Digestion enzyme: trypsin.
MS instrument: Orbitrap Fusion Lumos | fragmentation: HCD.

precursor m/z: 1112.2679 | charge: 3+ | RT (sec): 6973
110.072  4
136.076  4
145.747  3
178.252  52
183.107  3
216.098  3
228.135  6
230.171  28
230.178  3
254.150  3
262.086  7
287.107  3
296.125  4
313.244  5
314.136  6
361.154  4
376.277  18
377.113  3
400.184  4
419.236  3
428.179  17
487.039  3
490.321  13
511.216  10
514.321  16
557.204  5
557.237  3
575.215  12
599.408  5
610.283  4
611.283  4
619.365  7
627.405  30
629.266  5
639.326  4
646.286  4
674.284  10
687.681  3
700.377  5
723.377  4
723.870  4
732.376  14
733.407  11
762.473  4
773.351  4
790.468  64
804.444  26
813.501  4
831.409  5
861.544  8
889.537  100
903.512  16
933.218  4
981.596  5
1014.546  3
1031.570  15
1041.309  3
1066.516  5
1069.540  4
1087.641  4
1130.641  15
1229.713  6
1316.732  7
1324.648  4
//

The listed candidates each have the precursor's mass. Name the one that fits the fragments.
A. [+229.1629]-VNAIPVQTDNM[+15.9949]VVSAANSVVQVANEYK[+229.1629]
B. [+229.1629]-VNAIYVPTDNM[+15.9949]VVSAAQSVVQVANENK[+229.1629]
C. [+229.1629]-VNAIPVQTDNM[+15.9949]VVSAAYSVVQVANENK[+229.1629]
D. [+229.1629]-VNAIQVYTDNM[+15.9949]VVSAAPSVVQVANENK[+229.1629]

Option: B; peptide: [+229.1629]-VNAIYVPTDNM[+15.9949]VVSAAQSVVQVANENK[+229.1629].

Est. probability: 99%
Identified fragments: 376.277: y1; 490.321: y2; 619.365: y3; 733.407: y4; 804.444: y5; 903.512: y6; 1031.570: y7; 1130.641: y8; 1229.713: y9; 1316.732: y10; 514.321: b3; 627.405: b4; 790.468: b5; 889.537: b6; 1087.641: b8; 1014.546: y7-NH3; 599.408: a4; 762.473: a5; 861.544: a6; 216.098: QS internal; 228.135: VQ internal; 262.086: NM[+15.9949] internal; 296.125: PTD-H2O internal; 314.136: PTD internal; 361.154: NM[+15.9949]V internal; 377.113: DNM[+15.9949] internal; 428.179: PTDN internal; 575.215: PTDNM[+15.9949] internal; 674.284: PTDNM[+15.9949]V internal; 136.076: Y immonium; 230.171: tag ion